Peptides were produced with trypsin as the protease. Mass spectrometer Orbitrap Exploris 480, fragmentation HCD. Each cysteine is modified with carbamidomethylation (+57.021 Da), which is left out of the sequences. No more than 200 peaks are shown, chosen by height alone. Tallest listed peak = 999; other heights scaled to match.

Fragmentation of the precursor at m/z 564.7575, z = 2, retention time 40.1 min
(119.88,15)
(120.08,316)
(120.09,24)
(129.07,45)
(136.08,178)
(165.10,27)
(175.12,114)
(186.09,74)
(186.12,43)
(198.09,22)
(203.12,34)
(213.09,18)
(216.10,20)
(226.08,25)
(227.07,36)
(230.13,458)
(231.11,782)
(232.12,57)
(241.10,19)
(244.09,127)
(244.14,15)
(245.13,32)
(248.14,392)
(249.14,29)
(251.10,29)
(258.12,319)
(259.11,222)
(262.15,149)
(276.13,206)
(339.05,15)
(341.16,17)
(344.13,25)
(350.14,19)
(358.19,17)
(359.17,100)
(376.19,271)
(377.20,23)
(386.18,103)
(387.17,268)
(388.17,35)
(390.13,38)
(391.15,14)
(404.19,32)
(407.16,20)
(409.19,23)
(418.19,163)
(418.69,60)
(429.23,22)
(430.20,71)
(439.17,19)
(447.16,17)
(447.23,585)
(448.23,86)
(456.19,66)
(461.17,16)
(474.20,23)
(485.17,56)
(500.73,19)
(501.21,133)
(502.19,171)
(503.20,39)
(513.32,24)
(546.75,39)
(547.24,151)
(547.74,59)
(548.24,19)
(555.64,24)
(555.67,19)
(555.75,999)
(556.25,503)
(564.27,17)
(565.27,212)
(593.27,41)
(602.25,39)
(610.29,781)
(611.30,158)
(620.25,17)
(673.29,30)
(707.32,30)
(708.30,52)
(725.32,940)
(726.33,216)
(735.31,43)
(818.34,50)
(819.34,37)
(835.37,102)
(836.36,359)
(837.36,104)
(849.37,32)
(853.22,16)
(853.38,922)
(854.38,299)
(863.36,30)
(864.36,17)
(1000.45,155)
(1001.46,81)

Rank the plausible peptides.
#1 QFQDYANSR 99%

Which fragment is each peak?
555.75 p-H2O^2
725.32 y6
853.38 y7
610.29 y5
447.23 y4
556.25 p-H2O^2 iso1
248.14 a2
836.36 y7-NH3
258.12 b2-H2O
120.08 F immonium
854.38 y7 iso1
376.19 y3
387.17 b3-NH3
259.11 b2-NH3
726.33 y6 iso1
276.13 b2
136.08 Y immonium
502.19 b4-NH3
418.19 y7-H2O^2
611.30 y5 iso1
1000.45 y8
262.15 y2
501.21 b4-H2O
244.09 internal-QD
175.12 y1
837.36 y7-NH3 iso1
386.18 b3-H2O
835.37 y7-H2O
359.17 y3-NH3
448.23 y4 iso1
1001.46 y8 iso1
430.20 y4-NH3
418.69 y7-H2O^2 iso1
708.30 y6-NH3
735.31 b6-H2O
593.27 y5-NH3
503.20 b4-NH3 iso1
388.17 b3-NH3 iso1
245.13 y2-NH3
404.19 b3
249.14 a2 iso1
377.20 y3 iso1
407.16 internal-QDY
216.10 internal-QD-CO
500.73 y8^2
350.14 internal-DYA
358.19 y3-H2O
244.14 y2-H2O

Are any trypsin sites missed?
Zero missed sites.

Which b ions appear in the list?
b2 and b3.